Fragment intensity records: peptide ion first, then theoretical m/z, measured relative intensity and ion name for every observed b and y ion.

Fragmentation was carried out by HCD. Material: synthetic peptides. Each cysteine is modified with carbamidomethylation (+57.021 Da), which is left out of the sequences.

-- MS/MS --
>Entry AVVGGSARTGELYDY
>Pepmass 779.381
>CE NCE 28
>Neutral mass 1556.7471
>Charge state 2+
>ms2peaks
171.113  999 = b(2)
182.081  285 = y(1)
270.181  232 = b(3)
297.108  738 = y(2)
327.203  96 = b(4)
384.224  32 = b(5)
460.171  198 = y(3)
471.256  23 = b(6)
493.257  98 = b(11)(2+)
542.293  12 = b(7)
549.799  65 = b(12)(2+)
573.255  52 = y(4)
631.330  12 = b(13)(2+)
644.794  11 = y(12)(2+)
688.844  56 = b(14)(2+)
694.328  106 = y(13)(2+)
698.394  123 = b(8)
702.298  6 = y(5)
759.320  7 = y(6)
799.442  43 = b(9)
856.464  38 = b(10)
860.367  21 = y(7)
985.506  371 = b(11)
1016.468  80 = y(8)
1087.505  99 = y(9)
1098.590  514 = b(12)
1174.537  98 = y(10)
1231.559  173 = y(11)
1261.654  268 = b(13)
1288.580  627 = y(12)
1376.680  88 = b(14)
1387.649  325 = y(13)

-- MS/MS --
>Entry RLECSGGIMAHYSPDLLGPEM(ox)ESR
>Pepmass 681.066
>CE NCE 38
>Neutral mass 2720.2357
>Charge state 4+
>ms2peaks
175.119  689 = y(1)
262.151  305 = y(2)
382.666  536 = y(6)(2+)
391.194  143 = y(3)
411.177  323 = y(7)(2+)
538.229  240 = y(4)
606.784  764 = b(11)(2+)
667.272  264 = y(5)
688.316  477 = b(12)(2+)
731.832  631 = b(13)(2+)
760.341  165 = b(7)
821.346  487 = y(7)
837.872  999 = b(15)(2+)
873.425  169 = b(8)
894.414  198 = b(16)(2+)
1004.465  152 = b(9)
1047.514  263 = y(9)
1075.502  627 = b(10)
1212.561  136 = b(11)

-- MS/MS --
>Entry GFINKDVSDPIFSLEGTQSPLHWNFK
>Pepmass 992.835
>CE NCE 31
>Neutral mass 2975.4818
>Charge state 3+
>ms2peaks
147.113  202 = y(1)
205.097  317 = b(2)
294.181  358 = y(2)
318.181  278 = b(3)
408.224  531 = y(3)
432.224  139 = b(4)
471.253  145 = y(7)(2+)
488.740  194 = b(9)(2+)
514.769  146 = y(8)(2+)
537.267  701 = b(10)(2+)
560.319  55 = b(5)
578.799  49 = y(9)(2+)
593.809  171 = b(11)(2+)
594.303  858 = y(4)
629.322  101 = y(10)(2+)
657.833  290 = y(11)(2+)
667.343  101 = b(12)(2+)
675.346  305 = b(6)
710.859  170 = b(13)(2+)
722.354  187 = y(12)(2+)
731.362  570 = y(5)
767.401  72 = b(14)(2+)
774.414  442 = b(7)
778.896  53 = y(13)(2+)
822.412  144 = y(14)(2+)
844.446  158 = y(6)
860.433  42 = b(16)(2+)
861.446  215 = b(8)
895.947  201 = y(15)(2+)
941.499  942 = y(7)
976.473  999 = b(9)
1001.015  315 = y(17)(2+)
1028.531  575 = y(8)
1073.526  94 = b(10)
1102.045  103 = y(19)(2+)
1151.579  89 = y(20)(2+)
1156.590  177 = y(9)
1186.610  508 = b(11)
1209.092  128 = y(21)(2+)
1257.637  201 = y(10)
1273.140  60 = y(22)(2+)
1314.659  752 = y(11)
1330.161  85 = y(23)(2+)
1333.679  158 = b(12)
1420.711  86 = b(13)
1443.702  452 = y(12)
1556.786  113 = y(13)
1643.818  248 = y(14)
1662.837  63 = b(15)
1790.886  113 = y(15)

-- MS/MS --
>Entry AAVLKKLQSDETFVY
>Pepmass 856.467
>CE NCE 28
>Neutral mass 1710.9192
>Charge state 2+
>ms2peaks
143.081  172 = b(2)
182.081  103 = y(1)
242.150  999 = b(3)
281.150  353 = y(2)
355.234  312 = b(4)
428.218  60 = y(3)
470.303  10 = b(9)(2+)
483.329  67 = b(5)
527.816  126 = b(10)(2+)
529.266  26 = y(4)
592.338  103 = b(11)(2+)
611.424  161 = b(6)
642.862  377 = b(12)(2+)
716.396  878 = b(13)(2+)
724.508  232 = b(7)
735.896  39 = y(12)(2+)
765.930  752 = b(14)(2+)
785.430  30 = y(13)(2+)
852.567  283 = b(8)
860.367  12 = y(7)
939.599  57 = b(9)
988.426  21 = y(8)
1054.625  98 = b(10)
1183.668  105 = b(11)
1229.605  62 = y(10)
1284.716  109 = b(12)
1357.700  63 = y(11)
1431.784  107 = b(13)
1470.784  25 = y(12)

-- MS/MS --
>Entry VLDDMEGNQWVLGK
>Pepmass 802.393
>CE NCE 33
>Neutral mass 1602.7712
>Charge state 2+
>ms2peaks
147.113  183 = y(1)
204.134  999 = y(2)
213.160  594 = b(2)
317.218  960 = y(3)
328.187  203 = b(3)
416.287  406 = y(4)
443.214  237 = b(4)
574.254  31 = b(5)
581.290  6 = y(10)(2+)
602.366  251 = y(5)
696.317  35 = y(12)(2+)
703.297  35 = b(6)
730.425  79 = y(6)
760.318  13 = b(7)
844.468  53 = y(7)
874.361  16 = b(8)
901.489  444 = y(8)
1002.420  47 = b(9)
1030.532  297 = y(9)
1161.572  115 = y(10)
1188.499  45 = b(10)
1276.599  99 = y(11)
1287.567  11 = b(11)
1391.626  278 = y(12)
1504.710  18 = y(13)

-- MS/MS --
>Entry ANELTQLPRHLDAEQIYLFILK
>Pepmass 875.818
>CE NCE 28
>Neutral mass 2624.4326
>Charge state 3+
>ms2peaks
147.113  142 = y(1)
186.087  277 = b(2)
260.197  219 = y(2)
315.130  570 = b(3)
373.281  59 = y(3)
428.214  229 = b(4)
520.349  105 = y(4)
529.262  74 = b(5)
580.812  75 = b(10)(2+)
637.354  145 = b(11)(2+)
657.320  49 = b(6)
694.868  168 = b(12)(2+)
730.386  127 = b(13)(2+)
770.404  69 = b(7)
796.497  204 = y(6)
858.937  289 = b(15)(2+)
867.457  197 = b(8)
909.581  85 = y(7)
915.479  223 = b(16)(2+)
928.525  999 = y(15)(2+)
985.067  319 = y(16)(2+)
997.010  134 = b(17)(2+)
1049.096  446 = y(17)(2+)
1053.553  236 = b(18)(2+)
1099.620  728 = y(18)(2+)
1127.087  139 = b(19)(2+)
1156.162  214 = y(19)(2+)
1160.617  91 = b(10)
1183.629  89 = b(20)(2+)
1220.684  223 = y(20)(2+)
1237.719  105 = y(10)
1352.746  120 = y(11)

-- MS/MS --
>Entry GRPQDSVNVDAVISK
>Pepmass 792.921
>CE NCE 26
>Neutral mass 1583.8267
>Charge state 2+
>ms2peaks
147.113  214 = y(1)
214.130  202 = b(2)
234.145  999 = y(2)
347.229  668 = y(3)
427.709  48 = b(8)(2+)
446.297  130 = y(4)
477.244  105 = b(9)(2+)
517.334  469 = y(5)
534.757  367 = b(10)(2+)
554.268  340 = b(5)
570.276  872 = b(11)(2+)
619.810  568 = b(12)(2+)
632.361  116 = y(6)
641.300  51 = b(6)
676.352  180 = b(13)(2+)
686.359  190 = y(13)(2+)
719.868  86 = b(14)(2+)
731.430  35 = y(7)
740.369  90 = b(7)
854.411  71 = b(8)
953.480  107 = b(9)
1031.573  218 = y(10)
1068.507  601 = b(10)
1139.544  442 = b(11)
1238.612  852 = b(12)
1351.696  689 = b(13)
1371.711  157 = y(13)
1438.729  154 = b(14)

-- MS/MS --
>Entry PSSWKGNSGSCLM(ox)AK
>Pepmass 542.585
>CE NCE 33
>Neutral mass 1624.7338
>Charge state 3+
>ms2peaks
147.113  358 = y(1)
185.092  390 = b(2)
218.150  186 = y(2)
272.124  92 = b(3)
319.654  38 = y(5)(2+)
363.170  62 = y(6)(2+)
365.185  186 = y(3)
451.212  64 = b(9)(2+)
458.203  58 = b(4)
478.269  190 = y(4)
574.743  189 = b(11)(2+)
584.776  354 = y(11)(2+)
631.285  55 = b(12)(2+)
638.300  206 = y(5)
677.816  230 = y(12)(2+)
721.332  403 = y(13)(2+)
725.332  205 = y(6)
764.848  999 = y(14)(2+)
782.354  270 = y(7)
869.386  178 = y(8)
983.428  70 = y(9)
1040.450  370 = y(10)
1168.545  77 = y(11)

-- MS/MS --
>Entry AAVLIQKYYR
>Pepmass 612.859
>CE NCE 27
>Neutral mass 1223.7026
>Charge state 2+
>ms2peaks
143.081  159 = b(2)
175.119  155 = y(1)
242.150  939 = b(3)
338.182  130 = y(2)
355.234  701 = b(4)
379.203  22 = y(5)(2+)
435.745  171 = y(6)(2+)
468.318  185 = b(5)
492.287  747 = y(7)(2+)
501.246  323 = y(3)
541.821  826 = y(8)(2+)
577.340  264 = y(9)(2+)
596.377  61 = b(6)
629.341  393 = y(4)
724.472  25 = b(7)
757.399  999 = y(5)
870.483  882 = y(6)
887.535  58 = b(8)
983.567  544 = y(7)
1050.598  36 = b(9)
1082.636  108 = y(8)
1153.673  9 = y(9)

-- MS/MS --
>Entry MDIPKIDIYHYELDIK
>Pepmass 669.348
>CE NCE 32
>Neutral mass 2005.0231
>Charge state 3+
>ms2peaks
147.113  421 = y(1)
247.075  819 = b(2)
260.197  999 = y(2)
360.159  115 = b(3)
375.224  55 = y(3)
457.212  13 = b(4)
459.240  101 = y(7)(2+)
488.308  67 = y(4)
540.772  26 = y(8)(2+)
597.314  33 = y(9)(2+)
613.816  103 = b(10)(2+)
617.350  88 = y(5)
654.827  34 = y(10)(2+)
695.347  151 = b(11)(2+)
698.391  29 = b(6)
711.369  100 = y(11)(2+)
759.869  83 = b(12)(2+)
775.417  114 = y(12)(2+)
780.414  217 = y(6)
813.417  81 = b(7)
816.411  34 = b(13)(2+)
823.943  647 = y(13)(2+)
873.924  288 = b(14)(2+)
880.485  54 = y(14)(2+)
917.473  135 = y(7)
926.502  36 = b(8)
937.999  50 = y(15)(2+)
1080.536  116 = y(8)
1089.565  78 = b(9)
1193.620  48 = y(9)
1226.624  19 = b(10)
1308.647  88 = y(10)
1389.687  59 = b(11)
1421.731  71 = y(11)

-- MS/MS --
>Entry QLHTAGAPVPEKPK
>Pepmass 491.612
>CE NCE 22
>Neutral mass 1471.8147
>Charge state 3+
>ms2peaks
147.113  3 = y(1)
242.150  8 = b(2)
244.166  11 = y(2)
299.682  327 = y(5)(2+)
304.661  3 = b(6)(2+)
340.180  52 = b(7)(2+)
372.261  16 = y(3)
379.209  8 = b(3)
388.706  548 = b(8)(2+)
397.742  174 = y(7)(2+)
433.261  4 = y(8)(2+)
438.240  99 = b(9)(2+)
461.771  3 = y(9)(2+)
480.257  8 = b(4)
497.290  7 = y(10)(2+)
501.303  15 = y(4)
547.814  8 = y(11)(2+)
551.288  13 = b(11)(2+)
551.294  13 = b(5)
598.356  999 = y(5)
616.343  49 = y(12)(2+)
679.352  375 = b(7)
697.424  33 = y(6)
776.405  2 = b(8)
794.477  62 = y(7)
875.473  88 = b(9)
922.536  2 = y(9)